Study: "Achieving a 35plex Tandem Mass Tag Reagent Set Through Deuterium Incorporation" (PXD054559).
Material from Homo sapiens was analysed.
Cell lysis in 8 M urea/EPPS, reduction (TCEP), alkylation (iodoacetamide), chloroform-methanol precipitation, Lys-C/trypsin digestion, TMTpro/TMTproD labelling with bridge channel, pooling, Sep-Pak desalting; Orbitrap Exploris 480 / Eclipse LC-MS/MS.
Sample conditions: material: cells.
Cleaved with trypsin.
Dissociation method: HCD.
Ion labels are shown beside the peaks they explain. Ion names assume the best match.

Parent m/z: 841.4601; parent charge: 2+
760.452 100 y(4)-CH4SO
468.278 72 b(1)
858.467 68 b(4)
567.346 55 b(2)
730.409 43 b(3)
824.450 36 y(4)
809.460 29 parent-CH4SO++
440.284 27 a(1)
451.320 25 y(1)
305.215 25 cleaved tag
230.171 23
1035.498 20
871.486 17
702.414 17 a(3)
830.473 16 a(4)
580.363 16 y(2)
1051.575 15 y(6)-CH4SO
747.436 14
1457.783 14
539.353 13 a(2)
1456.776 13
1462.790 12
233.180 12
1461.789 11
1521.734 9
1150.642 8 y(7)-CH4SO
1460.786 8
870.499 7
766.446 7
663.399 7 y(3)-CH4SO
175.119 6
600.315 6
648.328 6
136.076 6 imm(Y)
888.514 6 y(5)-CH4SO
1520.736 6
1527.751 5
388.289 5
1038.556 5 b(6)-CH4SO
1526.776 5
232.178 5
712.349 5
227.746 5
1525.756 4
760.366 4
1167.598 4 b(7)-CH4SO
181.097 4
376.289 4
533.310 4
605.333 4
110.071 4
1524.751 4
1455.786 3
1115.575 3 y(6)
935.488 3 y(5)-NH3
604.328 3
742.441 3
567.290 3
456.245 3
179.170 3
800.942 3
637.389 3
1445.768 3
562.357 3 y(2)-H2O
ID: [TMTpro]-YVYQPM[Oxidation]EK[TMTpro]
Certainty: 0.99
PTMs: a TMTpro tag on the N-terminus, oxidation on M6 and a TMTpro tag on K8
Chemical formula: C65[13C]14H122N12[15N]4O21S
Calculated monoisotopic mass: 1680.9042 Da
Neutral mass: 1680.906 Da
Order not fixed by the main ion series: P5-M6